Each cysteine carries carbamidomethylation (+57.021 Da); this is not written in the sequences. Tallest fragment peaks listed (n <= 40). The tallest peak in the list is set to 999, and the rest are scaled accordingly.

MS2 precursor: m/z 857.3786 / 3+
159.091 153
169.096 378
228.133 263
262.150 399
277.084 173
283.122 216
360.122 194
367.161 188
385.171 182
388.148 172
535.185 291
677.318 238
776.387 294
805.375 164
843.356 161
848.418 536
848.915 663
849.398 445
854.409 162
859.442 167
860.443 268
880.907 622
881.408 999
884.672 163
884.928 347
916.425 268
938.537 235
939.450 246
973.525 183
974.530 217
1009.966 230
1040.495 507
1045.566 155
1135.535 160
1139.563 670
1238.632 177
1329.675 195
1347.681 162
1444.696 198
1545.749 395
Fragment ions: 881.408 -> y(15)^2 isotope, 1139.563 -> y(10), 880.907 -> y(15)^2, 1040.495 -> y(9), 262.150 -> y(2), 776.387 -> y(7), 535.185 -> b(4)-H2O, 916.425 -> y(16)^2, 939.450 -> y(8), 677.318 -> y(6), 360.122 -> internal-PDM[Oxidation], 1238.632 -> y(11), 388.148 -> b(3)-H2O, 159.091 -> imm(W)
Sequence: EFEM[Oxidation]WAPDM[Oxidation]YVVTYVGDKDSR (fairly high)
Mods: oxidation on M4 and oxidation on M9
Precursor error: -0.1 ppm
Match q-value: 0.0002
Precursor neutral mass: 2569.114 Da
Order taken from the database: E1-W5, P7-Y10, G16-D19, S20-R21

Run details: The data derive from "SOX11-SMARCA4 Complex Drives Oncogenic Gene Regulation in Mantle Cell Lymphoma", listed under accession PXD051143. The sample was taken from Homo sapiens. Recorded for this sample: strain: JVM2; material: nuclear protein extract; genotype: BioID2-SOX11 fusion; treatment: doxycycline 0.1 ug/mL and biotin 50 uM; time: 24 h; extract: streptavidin pull-down of biotinylated proteins. Digestion of the proteins employed trypsin. Tandem mass spectra were obtained on Orbitrap Fusion Lumos by means of HCD fragmentation.